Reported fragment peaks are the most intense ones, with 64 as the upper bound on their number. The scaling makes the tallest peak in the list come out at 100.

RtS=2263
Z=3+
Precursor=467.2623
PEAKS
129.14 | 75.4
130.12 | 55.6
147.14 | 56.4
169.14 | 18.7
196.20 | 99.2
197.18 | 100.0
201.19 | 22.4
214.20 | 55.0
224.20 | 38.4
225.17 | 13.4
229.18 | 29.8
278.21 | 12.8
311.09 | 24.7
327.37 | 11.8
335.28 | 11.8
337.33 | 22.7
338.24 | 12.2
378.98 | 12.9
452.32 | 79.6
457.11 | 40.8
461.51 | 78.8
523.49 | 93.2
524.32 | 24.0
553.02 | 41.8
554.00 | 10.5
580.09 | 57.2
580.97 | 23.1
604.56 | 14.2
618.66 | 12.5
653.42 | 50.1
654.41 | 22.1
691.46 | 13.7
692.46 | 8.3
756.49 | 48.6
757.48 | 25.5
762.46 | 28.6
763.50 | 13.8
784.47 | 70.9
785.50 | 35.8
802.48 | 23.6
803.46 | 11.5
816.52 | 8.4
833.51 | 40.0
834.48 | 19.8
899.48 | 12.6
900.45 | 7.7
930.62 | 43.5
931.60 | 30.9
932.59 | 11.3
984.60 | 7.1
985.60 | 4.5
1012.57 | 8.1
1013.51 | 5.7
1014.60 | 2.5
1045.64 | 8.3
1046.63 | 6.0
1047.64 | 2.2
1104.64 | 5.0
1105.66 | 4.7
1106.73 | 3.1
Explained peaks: 147.14 = y1 +K, 278.21 = y2 +M, 335.28 = y3 +G, 691.46 = y6 +RVT, 762.46 = y7 +A, 833.51 = y8 +A, 930.62 = y9 +P, 1045.64 = y10 +D, 523.49 = y10++, 580.09 = y11++ +L, 129.14 = y1-H2O, 224.20 = b2-H2O, 452.32 = b4-H2O, 1104.64 = b11-H2O, 553.02 = b11-H2O++, 214.20 = a2, 327.37 = a3, 311.09 = y9+++ or b6-H2O++, 337.33 = b3-H2O or y6-H2O++, 461.51 = prec-H2O+++, 763.50 = y7 iso1, 834.48 = y8 iso1, 931.60 = y9 iso1, 1046.63 = y10 iso1
Best match: QILDPAARVTGMK (prob. 0.99)
PTMs: none | Error: -0.2 ppm | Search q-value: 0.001 | Protein: Proliferation marker protein Ki-67 (MKI67, P46013) | Protein positions: 1074-1086 | Measured neutral mass: 1398.765 Da | Residues the ladder does not order: Q1-I2, R8-T10

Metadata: The biological source of the sample is Homo sapiens. Digestion of the proteins employed trypsin. Spectra from Orbitrap Fusion, fragmentation method HCD. Fragment masses are of low resolution, good to about 0.5 m/z.